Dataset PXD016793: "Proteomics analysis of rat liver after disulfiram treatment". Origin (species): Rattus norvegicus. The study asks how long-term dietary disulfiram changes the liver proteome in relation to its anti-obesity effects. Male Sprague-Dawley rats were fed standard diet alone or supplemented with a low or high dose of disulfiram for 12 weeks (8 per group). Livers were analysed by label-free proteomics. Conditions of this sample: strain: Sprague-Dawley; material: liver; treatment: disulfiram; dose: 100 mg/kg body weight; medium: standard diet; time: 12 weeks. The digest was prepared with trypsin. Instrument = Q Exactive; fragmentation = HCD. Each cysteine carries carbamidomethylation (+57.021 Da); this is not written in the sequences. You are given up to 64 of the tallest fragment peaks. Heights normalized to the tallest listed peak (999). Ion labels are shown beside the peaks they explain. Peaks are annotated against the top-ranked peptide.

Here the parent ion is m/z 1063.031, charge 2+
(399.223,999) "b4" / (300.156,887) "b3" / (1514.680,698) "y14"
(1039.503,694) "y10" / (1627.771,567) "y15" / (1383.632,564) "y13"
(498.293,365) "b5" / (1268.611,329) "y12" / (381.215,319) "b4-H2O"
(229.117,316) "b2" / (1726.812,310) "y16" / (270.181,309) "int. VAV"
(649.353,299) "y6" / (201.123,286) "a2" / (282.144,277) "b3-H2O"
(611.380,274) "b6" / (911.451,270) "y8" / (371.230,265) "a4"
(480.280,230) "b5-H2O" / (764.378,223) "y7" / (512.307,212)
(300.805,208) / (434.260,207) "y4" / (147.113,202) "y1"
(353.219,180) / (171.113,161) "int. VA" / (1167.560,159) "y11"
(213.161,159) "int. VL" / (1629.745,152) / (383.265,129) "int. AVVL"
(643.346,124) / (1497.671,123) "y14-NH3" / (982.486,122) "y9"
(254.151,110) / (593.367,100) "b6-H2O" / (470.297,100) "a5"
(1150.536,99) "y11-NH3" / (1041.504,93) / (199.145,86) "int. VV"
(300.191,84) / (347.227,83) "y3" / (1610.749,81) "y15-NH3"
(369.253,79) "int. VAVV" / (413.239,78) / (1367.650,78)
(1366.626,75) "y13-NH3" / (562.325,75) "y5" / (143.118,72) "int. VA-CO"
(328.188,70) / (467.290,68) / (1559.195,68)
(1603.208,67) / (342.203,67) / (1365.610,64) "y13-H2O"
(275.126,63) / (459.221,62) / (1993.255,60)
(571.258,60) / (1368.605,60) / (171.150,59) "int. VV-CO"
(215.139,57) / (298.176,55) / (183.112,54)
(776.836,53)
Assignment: EVAVVLMDTQGAFDSQSTVK
Probability correct: 99%
PTMs: none | Chemical formula: C91H149N23O33S | Cleavages seen: 17 of 19